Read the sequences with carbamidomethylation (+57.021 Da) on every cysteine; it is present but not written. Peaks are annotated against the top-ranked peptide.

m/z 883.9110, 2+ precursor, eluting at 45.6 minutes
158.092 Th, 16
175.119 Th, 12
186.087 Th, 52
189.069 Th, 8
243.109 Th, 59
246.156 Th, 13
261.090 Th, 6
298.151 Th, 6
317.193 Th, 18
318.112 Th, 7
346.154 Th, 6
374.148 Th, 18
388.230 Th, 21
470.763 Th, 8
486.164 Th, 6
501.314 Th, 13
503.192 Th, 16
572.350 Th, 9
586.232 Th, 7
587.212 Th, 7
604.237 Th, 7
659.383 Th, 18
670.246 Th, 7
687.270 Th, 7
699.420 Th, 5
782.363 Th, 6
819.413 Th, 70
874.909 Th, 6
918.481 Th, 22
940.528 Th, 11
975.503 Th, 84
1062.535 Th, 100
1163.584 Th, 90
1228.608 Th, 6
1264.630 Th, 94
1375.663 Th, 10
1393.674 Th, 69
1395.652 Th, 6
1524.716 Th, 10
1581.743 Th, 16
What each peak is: y1 = 175.119, y2 = 246.156, y3 = 317.193, y4 = 388.230, y5 = 501.314, y6 = 572.350, y7 = 659.383, y8 = 819.413, y9 = 918.481, y10 = 975.503, y11 = 1062.535, y12 = 1163.584, y13 = 1264.630, y14 = 1393.674, y15 = 1524.716, y16 = 1581.743, b2 = 186.087, b3 = 243.109, b4 = 374.148, b5 = 503.192, b6 = 604.237, y14-H2O = 1375.663, y16-H2O++ = 782.363, b5-NH3 = 486.164, b6-H2O = 586.232, b6-NH3 = 587.212, b7-H2O = 687.270, a2 = 158.092, a4 = 346.154, p-H2O++ = 874.909, internal GM = 189.069, internal ME = 261.090, internal GME = 318.112
Assignment: NAGMETTSGVCSALAAAR
Confidence: 99%
PTMs: only the fixed ones | Calculated mass: 1765.8087 Da | Backbone bonds with an ion: 16 of 17 | Protein's organism: Rattus norvegicus | Residues whose order the peaks leave open: N1-A2

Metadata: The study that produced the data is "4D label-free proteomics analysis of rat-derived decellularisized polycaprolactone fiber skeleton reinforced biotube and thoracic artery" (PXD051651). organism=Rattus norvegicus. Decellularized scaffolds trypsin-digested; peptides separated on EASY-nLC 1000 nano-UHPLC, NSI ionization, analysed label-free (4D) on Orbitrap Exploris 480. Sample details: material: decellularized polycaprolactone fiber reinforced biotube. Cleavage enzyme: trypsin. Fragmentation = HCD.